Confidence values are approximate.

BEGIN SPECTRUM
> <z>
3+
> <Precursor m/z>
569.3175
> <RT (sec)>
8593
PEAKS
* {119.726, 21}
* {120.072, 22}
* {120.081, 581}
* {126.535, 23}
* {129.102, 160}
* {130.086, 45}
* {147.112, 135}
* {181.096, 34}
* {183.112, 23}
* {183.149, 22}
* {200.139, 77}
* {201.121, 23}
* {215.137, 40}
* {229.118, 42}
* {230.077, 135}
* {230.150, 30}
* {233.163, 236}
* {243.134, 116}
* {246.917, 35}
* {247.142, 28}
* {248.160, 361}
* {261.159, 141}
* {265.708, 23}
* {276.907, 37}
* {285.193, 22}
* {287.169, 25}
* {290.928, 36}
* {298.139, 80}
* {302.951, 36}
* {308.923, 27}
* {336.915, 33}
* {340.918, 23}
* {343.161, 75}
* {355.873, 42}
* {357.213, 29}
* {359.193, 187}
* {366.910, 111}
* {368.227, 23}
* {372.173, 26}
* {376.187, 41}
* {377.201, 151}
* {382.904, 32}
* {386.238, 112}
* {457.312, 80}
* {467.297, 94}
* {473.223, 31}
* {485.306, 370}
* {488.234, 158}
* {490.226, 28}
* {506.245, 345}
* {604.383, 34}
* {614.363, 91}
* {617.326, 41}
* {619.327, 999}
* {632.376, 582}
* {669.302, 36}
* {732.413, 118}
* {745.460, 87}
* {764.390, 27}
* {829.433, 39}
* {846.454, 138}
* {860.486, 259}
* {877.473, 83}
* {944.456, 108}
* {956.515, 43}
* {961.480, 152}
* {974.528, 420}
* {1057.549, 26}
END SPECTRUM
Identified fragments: 120.081 = immonium F | 129.102 = y1-H2O | 130.086 = y1-NH3 | 147.112 = y1 | 183.112 = TV-H2O internal | 201.121 = TV internal | 215.137 = LE-CO internal | 229.118 = LD internal | 230.077 = DN internal | 230.150 = y2-H2O | 233.163 = FL-CO internal | 243.134 = LE internal | 247.142 = VF internal | 248.160 = y2 | 261.159 = FL internal | 287.169 = b3 | 343.161 = LDN internal | 357.213 = GTVV internal | 359.193 = y3-H2O | 368.227 = b4-H2O | 372.173 = LEE internal | 376.187 = FLD internal | 377.201 = y3 | 386.238 = b4 | 457.312 = a5 | 467.297 = b5-H2O | 473.223 = LEET internal | 485.306 = b5 | 488.234 = y4-H2O | 490.226 = FLDN internal | 506.245 = y4 | 604.383 = a6 | 614.363 = b6-H2O | 619.327 = y5 | 632.376 = b6 | 732.413 = y6 | 745.460 = b7 | 829.433 = y7-NH3 | 846.454 = y7 | 860.486 = b8 | 944.456 = y8-NH3 | 956.515 = b9-H2O | 961.480 = y8 | 974.528 = b9
Rank 1: KGTVVFLDNILEETK
ID confidence: very high, 99%
Alternative assignments: none close
Modifications: none | Theoretical neutral mass: 1704.9298 Da | Precursor error: +0.5 ppm | Matched intensity: 88% | Bonds covered: 12 of 14 | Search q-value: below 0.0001 | From protein: Arginine--tRNA ligase, cytoplasmic (YDR341C, Q05506) | Taxon: Saccharomyces cerevisiae | Observed mass: 1704.931 Da | Order taken from the database: K1-T3

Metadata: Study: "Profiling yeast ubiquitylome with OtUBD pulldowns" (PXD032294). Species of origin: Saccharomyces cerevisiae. The digesting enzyme was trypsin. Tandem mass spectra were obtained on Q Exactive.